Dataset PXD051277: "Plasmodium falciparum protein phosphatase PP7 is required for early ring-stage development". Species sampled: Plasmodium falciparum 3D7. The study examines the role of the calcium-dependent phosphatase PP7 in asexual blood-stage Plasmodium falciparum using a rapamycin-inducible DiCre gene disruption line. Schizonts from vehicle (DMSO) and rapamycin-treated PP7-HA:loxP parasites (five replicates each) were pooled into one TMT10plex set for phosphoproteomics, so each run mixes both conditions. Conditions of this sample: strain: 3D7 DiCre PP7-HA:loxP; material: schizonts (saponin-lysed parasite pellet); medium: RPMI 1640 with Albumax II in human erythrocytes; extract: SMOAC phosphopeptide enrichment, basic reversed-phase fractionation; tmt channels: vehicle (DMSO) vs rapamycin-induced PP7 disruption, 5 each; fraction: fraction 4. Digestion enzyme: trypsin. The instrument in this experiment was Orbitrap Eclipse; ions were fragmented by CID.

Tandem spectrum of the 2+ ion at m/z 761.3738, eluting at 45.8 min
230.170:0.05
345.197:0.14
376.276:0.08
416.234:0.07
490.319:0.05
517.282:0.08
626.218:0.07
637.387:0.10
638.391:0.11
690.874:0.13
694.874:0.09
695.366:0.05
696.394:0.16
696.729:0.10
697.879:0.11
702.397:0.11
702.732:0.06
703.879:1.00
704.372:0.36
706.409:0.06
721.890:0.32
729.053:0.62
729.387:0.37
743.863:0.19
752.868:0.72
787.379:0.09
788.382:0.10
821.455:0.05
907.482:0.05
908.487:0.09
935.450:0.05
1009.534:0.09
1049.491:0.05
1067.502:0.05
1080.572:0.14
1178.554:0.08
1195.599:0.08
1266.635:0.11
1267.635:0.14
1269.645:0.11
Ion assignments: y1 376.276, y2 490.319, y3 637.387, b1 345.197, b2 416.234, b3 517.282, y4-98 706.409, y6-98 907.482, b6-98 787.379, whole tag 230.170
Best match: (+229.16)-DATSNS(+79.97)FNK(+229.16), 50% / (+229.16)-DATS(+79.97)NSFNK(+229.16), 50%
Species: Plasmodium falciparum | Precursor neutral mass: 1520.733 Da